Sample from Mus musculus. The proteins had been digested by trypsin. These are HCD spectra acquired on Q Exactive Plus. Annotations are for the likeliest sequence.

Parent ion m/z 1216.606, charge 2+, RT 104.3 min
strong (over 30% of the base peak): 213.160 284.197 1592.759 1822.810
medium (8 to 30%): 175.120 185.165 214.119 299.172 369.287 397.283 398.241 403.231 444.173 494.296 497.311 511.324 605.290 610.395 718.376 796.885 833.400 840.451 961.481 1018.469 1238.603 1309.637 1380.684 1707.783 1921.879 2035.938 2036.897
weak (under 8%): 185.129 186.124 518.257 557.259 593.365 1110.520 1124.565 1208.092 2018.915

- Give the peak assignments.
  175.120 [y1+]; 185.129 [internal-IA]; 185.165 [a2+]; 186.124 [internal-NV-CO]; 213.160 [b2+]; 214.119 [internal-NV]; 284.197 [b3+]; 299.172 [internal-AIN]; 369.287 [a4+]; 397.283 [b4+]; 398.241 [internal-AINV]; 403.231 [y3+]; 444.173 [internal-NVDD]; 494.296 [b5-NH3+]; 511.324 [b5+]; 518.257 [y4+]; 593.365 [b6-NH3+]; 605.290 [y5+]; 610.395 [b6+]; 718.376 [y6+]; 796.885 [y14++]; 833.400 [y7+]; 840.451 [b8+]; 1018.469 [y18++]; 1110.520 [y20++]; 1124.565 [y9+]; 1208.092 [p-NH3++]; 1238.603 [y10+]; 1309.637 [y11+]; 1380.684 [y12+]; 1592.759 [y14+]; 1707.783 [y15+]; 1822.810 [y16+]; 1921.879 [y17+]; 2018.915 [y18-NH3+]; 2035.938 [y18+]

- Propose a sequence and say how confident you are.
  1) VIAINVDDPDAANYKDISDVER (0.99)

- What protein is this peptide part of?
  Inorganic pyrophosphatase (Ppa1, Q9D819), residues 156 to 177.